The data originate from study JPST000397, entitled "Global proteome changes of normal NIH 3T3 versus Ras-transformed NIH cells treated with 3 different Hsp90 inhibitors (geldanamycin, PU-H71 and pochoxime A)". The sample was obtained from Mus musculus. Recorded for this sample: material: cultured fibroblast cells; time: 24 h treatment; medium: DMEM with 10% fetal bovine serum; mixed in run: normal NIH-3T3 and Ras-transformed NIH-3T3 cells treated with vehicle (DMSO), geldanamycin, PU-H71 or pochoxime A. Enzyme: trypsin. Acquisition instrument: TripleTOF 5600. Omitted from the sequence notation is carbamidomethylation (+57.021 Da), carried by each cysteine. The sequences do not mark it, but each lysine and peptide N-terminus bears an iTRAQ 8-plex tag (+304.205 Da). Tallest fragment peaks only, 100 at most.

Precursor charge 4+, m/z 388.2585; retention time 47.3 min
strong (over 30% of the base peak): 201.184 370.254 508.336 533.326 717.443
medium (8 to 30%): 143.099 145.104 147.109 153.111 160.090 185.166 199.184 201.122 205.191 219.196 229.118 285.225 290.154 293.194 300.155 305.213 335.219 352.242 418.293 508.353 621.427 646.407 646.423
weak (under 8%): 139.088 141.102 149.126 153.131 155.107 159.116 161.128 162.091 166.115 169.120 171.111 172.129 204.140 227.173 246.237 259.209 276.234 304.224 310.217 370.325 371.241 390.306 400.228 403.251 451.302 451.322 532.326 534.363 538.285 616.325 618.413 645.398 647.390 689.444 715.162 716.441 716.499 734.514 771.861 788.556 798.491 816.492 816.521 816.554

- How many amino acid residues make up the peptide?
  9 amino acid residues.

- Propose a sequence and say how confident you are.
  IDLAVLLGK
Confidence in the match: confident

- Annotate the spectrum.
  b2 at 533.326, b4 at 717.443, y2 at 508.336, b1 at 418.293, b3 at 646.407, y3 at 621.427, cleaved tag at 305.213, int. DLA at 300.155, a1 at 390.306, y1 at 451.322, b5 at 816.521, a3 at 618.413, y4 at 734.514, y5-NH3 at 816.554, y4-H2O at 716.499, b5-H2O at 798.491

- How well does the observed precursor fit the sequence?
  The computed m/z is 388.2589; the error is therefore -1.0 ppm.

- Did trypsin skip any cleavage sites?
  No missed cleavages.

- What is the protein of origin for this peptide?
  Ubiquitin-associated protein 2-like (Ubap2l, Q80X50), residues 302 to 310 (not unique: other genes encoding it, 1).

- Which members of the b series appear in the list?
  b1, b2, b3, b4 and b5.